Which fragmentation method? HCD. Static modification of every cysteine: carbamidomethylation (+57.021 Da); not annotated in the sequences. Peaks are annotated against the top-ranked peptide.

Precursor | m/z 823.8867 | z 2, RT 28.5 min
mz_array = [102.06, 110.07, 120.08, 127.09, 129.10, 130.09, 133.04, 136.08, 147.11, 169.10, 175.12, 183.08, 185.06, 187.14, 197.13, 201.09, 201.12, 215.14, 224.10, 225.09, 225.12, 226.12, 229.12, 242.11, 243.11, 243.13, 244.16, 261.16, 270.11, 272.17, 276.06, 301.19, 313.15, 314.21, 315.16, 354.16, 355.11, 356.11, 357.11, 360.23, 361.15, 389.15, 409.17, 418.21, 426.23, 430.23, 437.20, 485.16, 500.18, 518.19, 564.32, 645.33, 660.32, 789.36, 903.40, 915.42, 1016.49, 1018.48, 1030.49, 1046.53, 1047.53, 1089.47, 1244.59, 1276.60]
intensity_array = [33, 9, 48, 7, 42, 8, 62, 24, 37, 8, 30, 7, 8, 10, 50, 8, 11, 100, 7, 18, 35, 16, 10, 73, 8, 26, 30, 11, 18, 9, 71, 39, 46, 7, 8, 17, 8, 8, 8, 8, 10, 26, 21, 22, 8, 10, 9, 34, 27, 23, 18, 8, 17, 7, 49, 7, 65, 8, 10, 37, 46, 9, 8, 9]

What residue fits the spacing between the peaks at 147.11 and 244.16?
Observed 97.05, residue mass 97.05, matched to proline (P).

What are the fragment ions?
y1 147.11
y2 244.16
y3 301.19
y4 430.23
y6 660.32
y7 789.36
y8 903.40
y9 1016.49
y11 1244.59
b2 243.13
b4 518.19
y1-H2O 129.10
y1-NH3 130.09
b2-H2O 225.12
b4-H2O 500.18
a1 102.06
a2 215.14
int. ICD 389.15
immonium C(cam) 133.04

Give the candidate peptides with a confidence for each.
EICDIINETEEGPK - 90%

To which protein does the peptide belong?
TOM1-like protein 2 (TOM1L2, Q6ZVM7), residues 35 to 48 (not unique: other genes encoding it, 1).